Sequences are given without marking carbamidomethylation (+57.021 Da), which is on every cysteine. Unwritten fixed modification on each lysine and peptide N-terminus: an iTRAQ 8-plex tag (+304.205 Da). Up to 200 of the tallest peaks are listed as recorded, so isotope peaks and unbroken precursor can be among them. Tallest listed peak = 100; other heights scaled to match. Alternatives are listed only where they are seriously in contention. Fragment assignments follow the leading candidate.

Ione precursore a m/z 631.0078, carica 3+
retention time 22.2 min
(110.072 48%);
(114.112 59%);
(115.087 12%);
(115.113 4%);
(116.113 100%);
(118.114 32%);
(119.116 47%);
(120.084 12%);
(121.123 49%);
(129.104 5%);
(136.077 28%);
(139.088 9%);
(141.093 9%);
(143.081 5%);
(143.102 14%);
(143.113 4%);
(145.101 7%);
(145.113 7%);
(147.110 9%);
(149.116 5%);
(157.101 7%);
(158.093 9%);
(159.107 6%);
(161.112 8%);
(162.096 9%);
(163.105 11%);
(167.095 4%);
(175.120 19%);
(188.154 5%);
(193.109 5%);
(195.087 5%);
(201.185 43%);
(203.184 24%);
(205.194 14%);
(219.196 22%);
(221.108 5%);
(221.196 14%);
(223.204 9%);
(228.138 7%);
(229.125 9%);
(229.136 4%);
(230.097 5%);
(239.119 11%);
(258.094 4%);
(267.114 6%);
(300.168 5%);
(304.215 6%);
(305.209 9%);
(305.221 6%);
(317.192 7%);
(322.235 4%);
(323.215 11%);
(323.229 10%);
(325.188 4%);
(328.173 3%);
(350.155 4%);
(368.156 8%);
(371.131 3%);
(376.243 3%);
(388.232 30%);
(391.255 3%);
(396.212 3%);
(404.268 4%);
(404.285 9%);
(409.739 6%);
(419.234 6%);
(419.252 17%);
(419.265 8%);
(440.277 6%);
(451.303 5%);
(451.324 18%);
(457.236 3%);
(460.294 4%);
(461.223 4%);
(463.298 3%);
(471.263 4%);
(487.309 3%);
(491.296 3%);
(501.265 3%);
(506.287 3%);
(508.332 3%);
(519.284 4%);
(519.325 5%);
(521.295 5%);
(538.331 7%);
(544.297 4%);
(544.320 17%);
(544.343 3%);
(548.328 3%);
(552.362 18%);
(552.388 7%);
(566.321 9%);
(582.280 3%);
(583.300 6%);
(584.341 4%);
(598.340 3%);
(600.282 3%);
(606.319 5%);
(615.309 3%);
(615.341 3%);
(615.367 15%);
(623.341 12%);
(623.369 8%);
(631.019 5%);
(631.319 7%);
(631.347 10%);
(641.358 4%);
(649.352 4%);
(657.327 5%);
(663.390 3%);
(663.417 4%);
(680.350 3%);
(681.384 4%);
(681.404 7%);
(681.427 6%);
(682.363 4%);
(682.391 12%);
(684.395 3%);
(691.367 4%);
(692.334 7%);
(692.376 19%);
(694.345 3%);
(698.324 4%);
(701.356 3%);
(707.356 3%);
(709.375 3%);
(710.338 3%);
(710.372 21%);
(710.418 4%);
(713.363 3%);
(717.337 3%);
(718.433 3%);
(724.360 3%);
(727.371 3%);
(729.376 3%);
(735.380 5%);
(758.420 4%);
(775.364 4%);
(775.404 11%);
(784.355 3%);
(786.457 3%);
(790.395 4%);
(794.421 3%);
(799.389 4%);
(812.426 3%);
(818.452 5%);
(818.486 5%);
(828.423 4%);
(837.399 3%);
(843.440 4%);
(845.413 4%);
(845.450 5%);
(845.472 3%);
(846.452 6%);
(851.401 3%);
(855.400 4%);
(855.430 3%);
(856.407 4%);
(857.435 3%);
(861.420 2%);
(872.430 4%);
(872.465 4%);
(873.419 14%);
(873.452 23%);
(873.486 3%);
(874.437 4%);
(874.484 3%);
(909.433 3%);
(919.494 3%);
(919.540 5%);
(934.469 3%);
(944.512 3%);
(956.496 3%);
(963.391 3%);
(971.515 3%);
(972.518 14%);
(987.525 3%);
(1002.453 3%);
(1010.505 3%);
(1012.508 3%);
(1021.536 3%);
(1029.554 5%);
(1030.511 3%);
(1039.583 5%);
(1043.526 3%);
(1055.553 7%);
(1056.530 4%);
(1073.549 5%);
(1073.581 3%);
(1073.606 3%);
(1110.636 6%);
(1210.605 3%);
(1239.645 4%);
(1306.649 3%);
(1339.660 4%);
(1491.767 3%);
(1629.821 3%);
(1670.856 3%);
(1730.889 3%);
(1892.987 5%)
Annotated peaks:
* 552.362 = y_2 +TK
* 681.404 = y_3 +E
* 818.452 = y_4 +H
* 409.739 = y_4++
* 419.252 = b_1 +N
* 566.321 = b_2 +F
* 623.341 = b_3 +G
* 710.372 = b_4 +S
* 1073.549 = b_7 +YVT
* 1210.605 = b_8 +H
* 1339.660 = b_9 +E
* 663.390 = y_3-H2O
* 606.319 = b_3-NH3
* 855.430 = b_5-H2O
* 856.407 = b_5-NH3
* 1055.553 = b_7-H2O
* 1056.530 = b_7-NH3
* 391.255 = a_1
* 538.331 = a_2
* 368.156 = THE internal
* 110.072 = immonium H
* 136.077 = immonium Y
* 305.209 = intact tag
* 114.112 = tag reporter
* 115.113 = tag reporter
* 116.113 = tag reporter
* 118.114 = tag reporter
* 119.116 = tag reporter
* 121.123 = tag reporter
Best hit: NFGSYVTHETK
Estimated confidence: confident, 99%
Elemental formula: C71[13C]14H131N21[15N]2O25
Calculated mass: 1890.0097 Da
Backbone bonds with an ion: 7 of 10
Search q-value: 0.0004
Stretches of unproven order: Y5-T7, T10-K11

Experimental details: Biological source: Felis catus. Sample details: time: 7 days post-infection. enzyme=trypsin. Run on TripleTOF 5600.